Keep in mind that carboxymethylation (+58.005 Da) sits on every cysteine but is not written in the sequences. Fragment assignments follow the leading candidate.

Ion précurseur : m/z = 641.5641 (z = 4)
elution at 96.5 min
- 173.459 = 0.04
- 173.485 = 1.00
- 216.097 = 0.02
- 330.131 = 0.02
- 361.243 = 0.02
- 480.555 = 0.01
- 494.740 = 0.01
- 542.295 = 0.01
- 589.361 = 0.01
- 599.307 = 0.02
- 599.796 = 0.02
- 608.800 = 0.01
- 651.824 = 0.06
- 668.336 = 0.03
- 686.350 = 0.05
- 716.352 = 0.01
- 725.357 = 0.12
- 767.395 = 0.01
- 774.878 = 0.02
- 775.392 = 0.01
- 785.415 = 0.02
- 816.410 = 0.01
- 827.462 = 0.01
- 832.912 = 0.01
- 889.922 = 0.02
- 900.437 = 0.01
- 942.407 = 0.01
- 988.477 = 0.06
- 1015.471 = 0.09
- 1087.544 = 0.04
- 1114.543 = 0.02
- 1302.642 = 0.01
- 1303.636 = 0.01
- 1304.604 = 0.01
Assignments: 361.243 y3 +TLK | 589.361 y5 +LD | 827.462 y7 +TH | 988.477 y8 +C | 494.740 y8^2 | 1087.544 y9 +V | 1302.642 y11 +SQ | 651.824 y11^2 | 725.357 y12^2 +F | 774.878 y13^2 +V | 889.922 y15^2 +DD | 542.295 b5 | 599.307 b6 +G | 686.350 b7 +S | 785.415 b8 +V | 900.437 b9 +D | 1015.471 b10 +D | 1114.543 b11 +V | 599.796 y10-NH3^2 | 716.352 y12-H2O^2 | 668.336 b7-H2O | 767.395 b8-H2O | 330.131 VDD internal | 1303.636 y11 isotope
Best candidate: KVNAEGSVDDVFSQVCTHLDTLK
ID confidence: 99%
Close rivals: -
Monoisotopic mass: 2562.2272 Da
Share of listed intensity explained: 38%
Bonds covered: 13 of 22
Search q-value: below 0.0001
Neutral mass: 2562.227 Da

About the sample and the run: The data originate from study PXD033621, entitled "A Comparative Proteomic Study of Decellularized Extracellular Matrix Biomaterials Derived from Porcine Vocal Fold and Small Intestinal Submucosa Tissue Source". Material from Sus scrofa was analysed. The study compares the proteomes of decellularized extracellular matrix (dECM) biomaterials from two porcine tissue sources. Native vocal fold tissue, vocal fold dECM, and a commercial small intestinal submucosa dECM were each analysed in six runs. Conditions of this sample: material: vocal fold; treatment: native (not decellularized). Protease for the digest: trypsin. MS/MS acquired on Orbitrap Fusion.